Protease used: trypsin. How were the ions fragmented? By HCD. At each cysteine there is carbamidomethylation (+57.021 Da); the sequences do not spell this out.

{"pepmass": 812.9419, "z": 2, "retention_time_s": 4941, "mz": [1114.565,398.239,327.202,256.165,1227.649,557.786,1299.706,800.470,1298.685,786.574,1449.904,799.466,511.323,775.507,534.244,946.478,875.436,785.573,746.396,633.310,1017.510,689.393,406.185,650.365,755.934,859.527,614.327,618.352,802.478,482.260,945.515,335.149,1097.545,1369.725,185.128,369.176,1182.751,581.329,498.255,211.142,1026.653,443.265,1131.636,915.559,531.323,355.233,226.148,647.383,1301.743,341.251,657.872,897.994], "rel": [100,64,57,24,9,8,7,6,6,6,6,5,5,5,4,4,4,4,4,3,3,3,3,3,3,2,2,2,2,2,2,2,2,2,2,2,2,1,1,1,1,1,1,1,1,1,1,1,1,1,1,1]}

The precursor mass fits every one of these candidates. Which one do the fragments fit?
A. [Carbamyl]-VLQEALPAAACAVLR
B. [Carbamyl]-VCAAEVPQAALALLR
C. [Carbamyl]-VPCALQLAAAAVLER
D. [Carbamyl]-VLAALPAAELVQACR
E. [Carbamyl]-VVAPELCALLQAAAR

[Carbamyl]-VLAALPAAELVQACR, option D. Count the b and y ions that match: 2 for A, 0 for B, 1 for C, 18 for D and 0 for E.

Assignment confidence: 99%
Ions assigned: 185.128 = internal LA, 211.142 = internal LP, 256.165 = b2, 327.202 = b3, 335.149 = y2, 369.176 = internal PAAE, 398.239 = b4, 406.185 = y3, 482.260 = internal PAAEL, 511.323 = b5, 534.244 = y4, 557.786 = y10++, 581.329 = internal PAAELV, 614.327 = y11++, 633.310 = y5, 746.396 = y6, 875.436 = y7, 946.478 = y8, 1017.510 = y9, 1097.545 = y10-NH3, 1114.565 = y10, 1227.649 = y11, 1298.685 = y12, 1369.725 = y13